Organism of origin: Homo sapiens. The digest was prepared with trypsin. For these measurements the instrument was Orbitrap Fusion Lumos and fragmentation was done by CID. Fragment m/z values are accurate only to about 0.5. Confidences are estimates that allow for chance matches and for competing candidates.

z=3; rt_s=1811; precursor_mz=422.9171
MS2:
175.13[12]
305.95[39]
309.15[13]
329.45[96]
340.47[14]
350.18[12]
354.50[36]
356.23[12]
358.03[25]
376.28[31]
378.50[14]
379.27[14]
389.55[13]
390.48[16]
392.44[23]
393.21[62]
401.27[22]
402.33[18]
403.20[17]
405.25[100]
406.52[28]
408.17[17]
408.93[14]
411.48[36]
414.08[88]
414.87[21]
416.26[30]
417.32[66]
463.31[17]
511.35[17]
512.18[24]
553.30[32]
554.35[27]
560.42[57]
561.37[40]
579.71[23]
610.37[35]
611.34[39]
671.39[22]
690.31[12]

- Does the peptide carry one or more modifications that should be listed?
  Yes: a TMT 6/10/11-plex tag on the N-terminus and a TMT 6/10/11-plex tag on K7.

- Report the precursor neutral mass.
  It comes to 1265.729 Da, via (m/z − 1.00728) × 3.

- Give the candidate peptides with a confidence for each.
  [TMT6plex]-WHGPPSK[TMT6plex], 99%

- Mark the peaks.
  376.28 is y1 | 463.31 is y2 | 560.42 is y3 | 329.45 is y4^2 | 358.03 is y5^2 | 416.26 is b1 | 553.30 is b2 | 610.37 is b3 | 305.95 is b3^2 | 354.50 is b4^2

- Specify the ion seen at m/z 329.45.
  The peak at m/z 329.45 is y4^2: the last 4 residues (PPSK), charge 2+.

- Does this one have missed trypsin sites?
  It has none.

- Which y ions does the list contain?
  y1, y2, y3, y4 and y5.

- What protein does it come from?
  Signal-induced proliferation-associated 1-like protein 2 (SIPA1L2, Q9P2F8), residues 1183 to 1189.